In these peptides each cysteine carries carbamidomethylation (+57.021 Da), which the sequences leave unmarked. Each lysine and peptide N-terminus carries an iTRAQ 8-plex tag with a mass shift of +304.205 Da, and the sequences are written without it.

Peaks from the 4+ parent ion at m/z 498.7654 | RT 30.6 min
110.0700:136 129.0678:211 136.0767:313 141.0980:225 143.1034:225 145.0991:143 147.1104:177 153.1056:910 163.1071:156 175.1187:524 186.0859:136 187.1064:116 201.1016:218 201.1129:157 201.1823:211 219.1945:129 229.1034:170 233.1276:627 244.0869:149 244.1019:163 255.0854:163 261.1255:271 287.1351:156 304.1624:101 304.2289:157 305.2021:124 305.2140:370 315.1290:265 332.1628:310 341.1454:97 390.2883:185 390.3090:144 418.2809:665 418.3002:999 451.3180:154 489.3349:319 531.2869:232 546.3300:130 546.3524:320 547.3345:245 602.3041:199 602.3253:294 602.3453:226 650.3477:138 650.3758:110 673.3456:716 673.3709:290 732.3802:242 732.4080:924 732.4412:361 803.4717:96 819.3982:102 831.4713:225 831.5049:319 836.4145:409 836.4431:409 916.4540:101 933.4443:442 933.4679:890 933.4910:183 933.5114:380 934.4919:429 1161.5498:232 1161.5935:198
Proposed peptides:
1) IAGADVPMPYAANLER, 0.99
Mods: only the fixed ones
Formula: C81[13C]7H142N23[15N]O26S
Theoretical neutral mass: 1991.0453 Da
Mass error: -6.4 ppm
Matched intensity: 41%
Observed mass: 1991.032 Da
Annotation:
- y1, 175.1187
- y2, 304.1624
- y4, 531.2869
- y5, 602.3253
- y6, 673.3709
- y7, 836.4145
- y8, 933.4679
- y10, 1161.5935
- b1, 418.3002
- b2, 489.3349
- b3, 546.3524
- b5, 732.4080
- b6, 831.4713
- y2-NH3, 287.1351
- y7-NH3, 819.3982
- y8-NH3, 916.4540
- a1, 390.3090
- int AGAD, 315.1290
- int PYA, 332.1628
- immonium Y, 136.0767
- whole tag, 305.2140

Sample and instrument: The sample comes from Arachis hypogaea. Sample details: run type: fraction series; material: shell; extract: high-pH reversed-phase peptide fraction; itraq channels: mixed treatment conditions. The proteins had been digested by trypsin. Data were collected on TripleTOF 5600.